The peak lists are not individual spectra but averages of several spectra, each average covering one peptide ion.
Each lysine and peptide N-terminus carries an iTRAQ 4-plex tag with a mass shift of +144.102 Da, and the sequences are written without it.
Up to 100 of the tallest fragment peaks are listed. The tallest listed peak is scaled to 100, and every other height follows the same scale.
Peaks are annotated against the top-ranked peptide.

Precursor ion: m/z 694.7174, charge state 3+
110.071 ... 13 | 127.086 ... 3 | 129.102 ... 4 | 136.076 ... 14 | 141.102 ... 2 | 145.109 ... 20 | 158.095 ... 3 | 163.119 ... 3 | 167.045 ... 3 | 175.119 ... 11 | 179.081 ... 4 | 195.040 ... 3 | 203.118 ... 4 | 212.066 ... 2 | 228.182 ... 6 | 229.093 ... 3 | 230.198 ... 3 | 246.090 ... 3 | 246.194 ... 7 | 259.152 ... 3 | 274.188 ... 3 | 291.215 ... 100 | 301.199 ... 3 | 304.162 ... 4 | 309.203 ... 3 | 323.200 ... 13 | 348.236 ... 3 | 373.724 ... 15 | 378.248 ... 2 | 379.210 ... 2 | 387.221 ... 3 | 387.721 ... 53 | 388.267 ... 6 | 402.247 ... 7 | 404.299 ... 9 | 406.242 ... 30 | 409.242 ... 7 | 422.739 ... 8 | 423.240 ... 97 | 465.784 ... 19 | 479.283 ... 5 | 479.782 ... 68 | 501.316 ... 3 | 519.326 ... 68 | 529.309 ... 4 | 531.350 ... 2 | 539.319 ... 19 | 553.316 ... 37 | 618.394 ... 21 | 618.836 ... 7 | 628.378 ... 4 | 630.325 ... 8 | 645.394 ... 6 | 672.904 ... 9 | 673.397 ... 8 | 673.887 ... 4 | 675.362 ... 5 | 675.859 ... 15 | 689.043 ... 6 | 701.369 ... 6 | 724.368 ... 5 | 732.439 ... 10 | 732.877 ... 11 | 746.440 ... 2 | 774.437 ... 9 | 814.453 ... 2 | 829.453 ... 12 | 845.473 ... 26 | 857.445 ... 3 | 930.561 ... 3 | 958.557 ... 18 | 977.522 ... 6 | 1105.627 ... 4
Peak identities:
291.215  y1 +K
406.242  y2 +D
519.326  y3 +I
618.394  y4 +V
732.439  y5 +N
977.522  y7 +MN
259.152  b1 +N
531.350  b2 +K
645.394  b3 +N
323.200  b3²⁺
774.437  b4 +E
387.721  b4²⁺
845.473  b5 +A
423.240  b5²⁺
958.557  b6 +L
479.782  b6²⁺
1105.627  b7 +F
553.316  b7²⁺
618.836  b8²⁺ +M
675.859  b9²⁺ +N
732.877  b10²⁺ +N
274.188  y1-NH3
501.316  y3-H2O
829.453  y6-NH3
379.210  b4-NH3²⁺
724.368  b10-NH3²⁺
746.440  a4
930.561  a6
689.043  precursor-NH3³⁺
229.093  internal-NN
246.090  internal-MN
145.109  intact tag
Likeliest peptide: NKNEALFMNNVIDK, probability 99%
Calculated monoisotopic mass: 2081.1305 Da; Explained intensity: 73%; Cleavages seen: 13 of 13

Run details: The origin of the sample is Plasmodium falciparum. Peptide fragmentation: HCD.